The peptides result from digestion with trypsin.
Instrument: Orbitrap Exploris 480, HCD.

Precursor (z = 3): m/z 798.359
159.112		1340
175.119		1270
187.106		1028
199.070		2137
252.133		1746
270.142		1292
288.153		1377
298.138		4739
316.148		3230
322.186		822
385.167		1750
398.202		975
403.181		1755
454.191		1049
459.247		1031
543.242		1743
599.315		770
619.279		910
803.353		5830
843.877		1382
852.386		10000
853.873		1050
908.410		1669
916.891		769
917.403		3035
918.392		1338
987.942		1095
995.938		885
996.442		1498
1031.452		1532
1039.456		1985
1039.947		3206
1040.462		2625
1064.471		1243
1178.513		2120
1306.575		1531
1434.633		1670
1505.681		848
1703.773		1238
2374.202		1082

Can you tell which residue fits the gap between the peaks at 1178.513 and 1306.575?
The observed gap, 128.062, agrees with the residue mass of glutamine (Q), 128.059.

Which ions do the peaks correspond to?
175.12 -> y1, 322.19 -> y2, 459.25 -> y3, 619.28 -> y4, 803.35 -> y6, 917.40 -> y7, 1064.47 -> y8, 1178.51 -> y9, 1306.58 -> y10, 1434.63 -> y11, 1505.68 -> y12, 1703.77 -> y14, 852.39 -> y14²⁺, 995.94 -> y17²⁺, 1039.46 -> y18²⁺, 316.15 -> b3, 403.18 -> b4, 843.88 -> y14-NH3²⁺, 908.41 -> y15-NH3²⁺, 199.07 -> b2-H2O, 298.14 -> b3-H2O, 385.17 -> b4-H2O, 543.24 -> b6-H2O, 288.15 -> a3, 159.11 -> SV-CO internal, 187.11 -> SV internal, 252.13 -> PTA-H2O internal, 270.14 -> PTA internal, 398.20 -> PTAQ internal, 996.44 -> y17²⁺ 13C

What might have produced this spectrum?
#1 (+42.01)-SSVSSAEPTAQQNFNPSC(+57.02)HFR, 99%

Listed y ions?
y1, y2, y3, y4, y6, y7, y8, y9, y10, y11, y12, y14, y17 and y18.